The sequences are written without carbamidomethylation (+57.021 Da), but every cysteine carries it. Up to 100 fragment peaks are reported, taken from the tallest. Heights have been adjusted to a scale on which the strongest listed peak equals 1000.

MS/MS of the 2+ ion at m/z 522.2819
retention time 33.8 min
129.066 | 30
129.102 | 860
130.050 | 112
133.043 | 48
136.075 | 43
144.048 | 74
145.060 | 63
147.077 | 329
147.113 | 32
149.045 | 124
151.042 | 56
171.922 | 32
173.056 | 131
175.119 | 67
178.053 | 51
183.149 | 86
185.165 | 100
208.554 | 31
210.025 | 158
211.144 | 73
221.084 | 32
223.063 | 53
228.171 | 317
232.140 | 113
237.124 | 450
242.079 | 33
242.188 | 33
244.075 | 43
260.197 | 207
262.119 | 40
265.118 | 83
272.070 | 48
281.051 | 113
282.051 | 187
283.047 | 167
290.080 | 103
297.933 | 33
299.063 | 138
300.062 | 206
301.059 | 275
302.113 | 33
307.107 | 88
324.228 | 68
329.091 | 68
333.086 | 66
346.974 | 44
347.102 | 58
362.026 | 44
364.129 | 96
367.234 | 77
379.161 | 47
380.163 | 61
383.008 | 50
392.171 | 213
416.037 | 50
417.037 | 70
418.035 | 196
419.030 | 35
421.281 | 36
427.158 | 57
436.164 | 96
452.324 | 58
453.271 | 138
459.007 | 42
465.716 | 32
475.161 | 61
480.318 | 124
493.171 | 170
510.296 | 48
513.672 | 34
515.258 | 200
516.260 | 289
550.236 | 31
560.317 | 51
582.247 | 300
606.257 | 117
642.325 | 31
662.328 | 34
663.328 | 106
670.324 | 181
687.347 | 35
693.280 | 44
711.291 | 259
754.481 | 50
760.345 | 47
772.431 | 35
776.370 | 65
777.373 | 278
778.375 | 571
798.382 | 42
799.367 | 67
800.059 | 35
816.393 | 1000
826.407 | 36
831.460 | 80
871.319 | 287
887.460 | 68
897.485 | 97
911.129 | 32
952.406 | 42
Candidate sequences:
1) VKPLIEGCQ (0.99)
Matched intensity: 28%
Backbone bonds with an ion: 6 of 8
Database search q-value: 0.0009
Measured neutral mass: 1042.549 Da
Residues whose order the peaks leave open: V1-K2, P3-L4
Fragment ions: y1-H2O (129.066) | y1-NH3 (130.050) | C(cam) immonium (133.043) | y1 (147.077) | b2-NH3 (211.144) | b2 (228.171) | y2-NH3 (290.080) | y2 (307.107) | int(PLI) (324.228) | y3-NH3 (347.102) | y3 (364.129) | b4-NH3 (421.281) | int(KPLI) (452.324) | int(PLIE) (453.271) | y4-H2O (475.161) | y4 (493.171) | int(PLIEG) (510.296) | y5 (606.257) | int(PLIEGC) (670.324) | y7-H2O (798.382) | y7-NH3 (799.367) | y7 (816.393) | b8 (897.485)
Looks chimeric with: TYNFPQDR (2+, m/z 520.74): y1 (175.119) | b2 (265.118) | b3 (379.161) | y4 (515.258) | y5 (662.328) | y6 (776.370)

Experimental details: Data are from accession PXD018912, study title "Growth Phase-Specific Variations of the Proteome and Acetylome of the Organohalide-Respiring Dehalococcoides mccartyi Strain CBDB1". Sampled organism(s): Dehalococcoides mccartyi CBDB1. The study examines how the proteome and the lysine acetylome of the organohalide-respiring bacterium Dehalococcoides mccartyi strain CBDB1 change across growth phases when it grows on 1,2,3-trichlorobenzene. Triplicate cultures were harvested in exponential and stationary phase. A second experiment also covered the inoculum and a control culture without electron acceptor, alongside transcript quantification of reductive dehalogenase genes. Protease for the digest: trypsin.